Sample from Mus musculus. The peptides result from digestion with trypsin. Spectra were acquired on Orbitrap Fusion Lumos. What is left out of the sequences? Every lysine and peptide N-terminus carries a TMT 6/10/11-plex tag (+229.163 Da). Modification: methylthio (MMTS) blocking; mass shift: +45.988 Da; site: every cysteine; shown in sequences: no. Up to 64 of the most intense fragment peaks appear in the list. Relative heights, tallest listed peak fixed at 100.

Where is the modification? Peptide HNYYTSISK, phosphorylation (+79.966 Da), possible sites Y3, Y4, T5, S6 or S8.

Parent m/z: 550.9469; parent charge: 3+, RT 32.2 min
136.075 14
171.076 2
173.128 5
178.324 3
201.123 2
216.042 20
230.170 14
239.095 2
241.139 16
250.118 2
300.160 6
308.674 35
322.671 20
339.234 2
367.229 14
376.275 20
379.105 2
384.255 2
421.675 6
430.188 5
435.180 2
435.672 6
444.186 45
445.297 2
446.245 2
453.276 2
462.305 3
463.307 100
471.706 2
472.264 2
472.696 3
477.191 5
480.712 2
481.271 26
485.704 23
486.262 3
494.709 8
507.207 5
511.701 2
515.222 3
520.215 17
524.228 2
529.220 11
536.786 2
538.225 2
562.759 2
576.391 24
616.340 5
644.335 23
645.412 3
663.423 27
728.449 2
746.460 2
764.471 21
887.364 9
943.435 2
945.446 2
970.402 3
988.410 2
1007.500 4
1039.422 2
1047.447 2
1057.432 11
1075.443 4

The evidence from b3 2+ at 322.671, b3 at 644.335 and y6 at 1007.500 fits Y4 and not Y3. b4 2+ at 444.186, y5 at 764.471 and b4 at 887.364 can be matched with the modification on Y4, but not with it on T5. Supporting ion data: b4 2+ at 444.186, y4 at 663.423 and y5 at 764.471. Fit: Y4, not S6. The peptide is HNYY(+79.97)TSISK, with the modification on Y4.

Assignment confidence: 99%
Matched peaks: {"Imm-Y": 136.075, "internal SI-CO": 173.128, "internal SI": 201.123, "Imm-Y(ph)": 216.042, "tag ion": 230.170, "b2 2+": 241.139, "b3 2+": 322.671, "a1": 339.234, "b1": 367.229, "y1": 376.275, "b4-H2O 2+": 435.180, "b4-NH3 2+": 435.672, "b4 2+": 444.186, "y2-H2O": 445.297, "a2": 453.276, "y2": 463.307, "b2": 481.271, "b5-H2O 2+": 485.704, "b5 2+": 494.709, "b6-H2O 2+": 529.220, "b6 2+": 538.225, "y3": 576.391, "a3": 616.340, "b3": 644.335, "y4-H2O": 645.412, "y4": 663.423, "y5-H2O": 746.460, "y5": 764.471, "b4": 887.364, "b5-H2O": 970.402, "b5": 988.410, "y6": 1007.500, "a6": 1047.447, "b6-H2O": 1057.432, "b6": 1075.443}